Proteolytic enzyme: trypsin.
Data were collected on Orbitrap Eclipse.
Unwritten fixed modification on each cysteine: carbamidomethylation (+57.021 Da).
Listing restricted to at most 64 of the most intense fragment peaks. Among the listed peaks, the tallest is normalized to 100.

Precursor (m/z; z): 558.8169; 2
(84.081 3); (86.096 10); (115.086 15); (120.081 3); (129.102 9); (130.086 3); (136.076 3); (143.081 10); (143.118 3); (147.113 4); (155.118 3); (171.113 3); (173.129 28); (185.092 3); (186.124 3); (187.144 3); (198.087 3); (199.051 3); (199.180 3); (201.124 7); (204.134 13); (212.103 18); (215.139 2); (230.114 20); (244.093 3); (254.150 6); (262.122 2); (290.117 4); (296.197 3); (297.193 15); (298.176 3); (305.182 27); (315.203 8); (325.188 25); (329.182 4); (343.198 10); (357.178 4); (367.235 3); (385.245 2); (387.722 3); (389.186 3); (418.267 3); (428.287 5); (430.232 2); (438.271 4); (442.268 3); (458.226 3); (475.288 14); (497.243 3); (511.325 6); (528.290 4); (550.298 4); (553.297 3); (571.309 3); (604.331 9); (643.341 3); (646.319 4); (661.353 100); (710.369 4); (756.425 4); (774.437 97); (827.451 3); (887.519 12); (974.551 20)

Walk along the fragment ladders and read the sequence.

The precursor is at m/z 558.8169, its charge is 2+, and its neutral mass is 1115.619 Da.

y ladder, starting at 19.018 for water plus a proton, read from the C-terminus:
y1 147.113: +128.095 = K
y2 204.134: +57.021 = G
y3 305.182: +101.048 = T
y4 418.267: +113.085 = L/I
y5 475.288: +57.021 = G
y6 604.331: +129.043 = E
y7 661.353: +57.022 = G
y8 774.437: +113.084 = L/I
y9 887.519: +113.082 = L/I
y10 974.551: +87.032 = S
Last y ion to whole peptide (MH+): 142.08 = a mass that would fit A + A

b ions in order from the N-terminus, measured from a proton (1.007):
b2 143.081: +142.074 = a mass that would fit A + A
b3 230.114: +87.033 = S
b4 343.198: +113.084 = L/I

From these steps alone: <142.074>SLLGEGLTGK. Leu and Ile weigh the same, so both are written L.

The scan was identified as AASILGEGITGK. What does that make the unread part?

142.074: AA, 142.074 by calculation
Peptide mass: 1115.619 Da (calculated).

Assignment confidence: high, 99%
Peak assignments: imm K-NH3 = 84.081; imm L/I = 86.096; a2 = 115.086; y1-H2O = 129.102; y1-NH3 = 130.086; b2 = 143.081; int(LG-CO) = 143.118; y1 = 147.113; int(LG) = 171.113; int(SI-CO) = 173.129; y2-H2O = 186.124; int(IT-CO) = 187.144; int(SI) = 201.124; y2 = 204.134; b3-H2O = 212.103; int(IT) = 215.139; b3 = 230.114; int(GEG) = 244.093; y3 = 305.182; a4 = 315.203; b4-H2O = 325.188; int(GITG) = 329.182; b4 = 343.198; int(LGEG) = 357.178; int(ASIL) = 385.245; y8++ = 387.722; y4 = 418.267; b5-H2O = 438.271; y5 = 475.288; y6 = 604.331; y7-H2O = 643.341; y7 = 661.353; y8-H2O = 756.425; y8 = 774.437; y9 = 887.519; y10 = 974.551